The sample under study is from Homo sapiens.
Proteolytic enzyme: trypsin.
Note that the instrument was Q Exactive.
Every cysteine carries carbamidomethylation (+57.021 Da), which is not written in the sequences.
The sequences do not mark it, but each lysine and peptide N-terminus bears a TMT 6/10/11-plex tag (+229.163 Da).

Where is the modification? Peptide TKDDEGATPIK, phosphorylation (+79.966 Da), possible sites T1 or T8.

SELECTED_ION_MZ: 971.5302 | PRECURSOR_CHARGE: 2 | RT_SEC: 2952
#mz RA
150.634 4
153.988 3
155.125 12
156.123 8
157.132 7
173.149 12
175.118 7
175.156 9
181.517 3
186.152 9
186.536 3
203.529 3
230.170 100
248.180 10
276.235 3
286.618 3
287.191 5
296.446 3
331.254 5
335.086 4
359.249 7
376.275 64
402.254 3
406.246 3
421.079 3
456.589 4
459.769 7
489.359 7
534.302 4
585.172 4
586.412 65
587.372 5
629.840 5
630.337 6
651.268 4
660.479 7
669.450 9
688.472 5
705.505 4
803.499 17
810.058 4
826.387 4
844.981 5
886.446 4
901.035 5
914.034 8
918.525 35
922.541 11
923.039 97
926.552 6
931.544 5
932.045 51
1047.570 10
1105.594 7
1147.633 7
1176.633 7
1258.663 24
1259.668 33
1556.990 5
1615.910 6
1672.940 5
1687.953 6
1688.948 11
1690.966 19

Site = T8; peptide = TKDDEGAT(ph)PIK. T8, not T1, is consistent with b3 at 803.499, b4 at 918.525 and b5 at 1047.570.

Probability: 0.99
Matched peaks: {"cleaved tag": 230.170, "y1-17": 359.249, "y1": 376.275, "y2": 489.359, "y3": 586.412, "b8-98^2": 629.840, "b8-98^2 isotope": 630.337, "a2": 660.479, "y4-98": 669.450, "b2": 688.472, "b3": 803.499, "b4": 918.525, "precursor-98^2": 922.541, "y7-98": 926.552, "b5": 1047.570, "b8-98": 1258.663, "b8-98 isotope": 1259.668}